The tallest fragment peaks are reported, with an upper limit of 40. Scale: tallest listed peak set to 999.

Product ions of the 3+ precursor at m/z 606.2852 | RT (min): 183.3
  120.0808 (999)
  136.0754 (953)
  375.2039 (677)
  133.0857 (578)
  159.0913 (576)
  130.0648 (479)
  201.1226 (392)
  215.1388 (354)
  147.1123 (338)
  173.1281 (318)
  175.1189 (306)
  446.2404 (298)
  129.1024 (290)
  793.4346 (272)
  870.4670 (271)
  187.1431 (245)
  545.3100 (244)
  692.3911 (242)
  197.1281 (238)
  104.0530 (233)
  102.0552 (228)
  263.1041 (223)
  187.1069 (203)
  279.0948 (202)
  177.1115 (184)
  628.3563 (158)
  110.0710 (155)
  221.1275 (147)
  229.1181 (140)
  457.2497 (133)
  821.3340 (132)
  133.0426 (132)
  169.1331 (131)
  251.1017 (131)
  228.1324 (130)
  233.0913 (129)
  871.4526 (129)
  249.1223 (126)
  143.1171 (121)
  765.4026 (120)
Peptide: YDVETETWTFVAPMK 0.99
Cleavages seen: 6 of 14
Precursor neutral mass: 1815.834 Da
Residues the ladder does not order: Y1-D2, V3-W8, T9-F10, P13-M14
Assigned peaks: Imm-F = 120.0808 | Imm-Y = 136.0754 | y3+ = 375.2039 | Imm-W = 159.0913 | internal VE-CO = 201.1226 | y1+ = 147.1123 | y4+ = 446.2404 | y1-H2O+ = 129.1024 | y7+ = 793.4346 | y5+ = 545.3100 | Imm-M = 104.0530 | Imm-E = 102.0552 | b2+ = 279.0948 | internal TF-CO = 221.1275 | internal VE = 229.1181 | a2+ = 251.1017 | internal TF = 249.1223

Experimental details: The sample was sourced from Homo sapiens. The sample: material: colorectal tissue, microdissected cells (FFPE); clinical group: cancer. Proteins were subjected to digestion with trypsin. These are HCD spectra.